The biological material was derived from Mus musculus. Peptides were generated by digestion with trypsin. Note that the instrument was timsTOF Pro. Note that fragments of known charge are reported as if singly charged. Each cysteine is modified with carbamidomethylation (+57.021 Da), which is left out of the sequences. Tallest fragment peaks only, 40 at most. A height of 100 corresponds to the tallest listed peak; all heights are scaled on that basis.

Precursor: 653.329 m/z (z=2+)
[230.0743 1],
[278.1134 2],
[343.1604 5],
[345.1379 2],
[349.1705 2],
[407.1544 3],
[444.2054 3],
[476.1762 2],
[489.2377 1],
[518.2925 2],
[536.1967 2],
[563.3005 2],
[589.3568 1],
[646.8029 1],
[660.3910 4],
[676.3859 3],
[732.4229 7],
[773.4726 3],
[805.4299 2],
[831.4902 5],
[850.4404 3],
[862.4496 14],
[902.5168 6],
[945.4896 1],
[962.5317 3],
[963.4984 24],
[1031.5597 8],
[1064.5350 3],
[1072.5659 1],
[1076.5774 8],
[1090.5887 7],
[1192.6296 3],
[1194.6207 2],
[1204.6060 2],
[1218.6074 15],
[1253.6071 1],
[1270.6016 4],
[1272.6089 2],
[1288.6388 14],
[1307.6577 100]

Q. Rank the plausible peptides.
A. NDITGELK[hydroxyisobutyryl]DSK, strong, 90%

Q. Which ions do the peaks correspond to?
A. 349.1705 is y3 +DSK, 563.3005 is y4 +K[hydroxyisobutyryl], 676.3859 is y5 +L, 805.4299 is y6 +E, 862.4496 is y7 +G, 963.4984 is y8 +T, 1076.5774 is y9 +I, 230.0743 is b2 +ND, 343.1604 is b3 +I, 444.2054 is b4 +T, 945.4896 is y8-H2O

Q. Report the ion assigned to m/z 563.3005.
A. The peak at m/z 563.3005 is assigned to y4, which represents the last 4 residues (KDSK), charge 1+.

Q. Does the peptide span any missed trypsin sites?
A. Missed cleavages: none.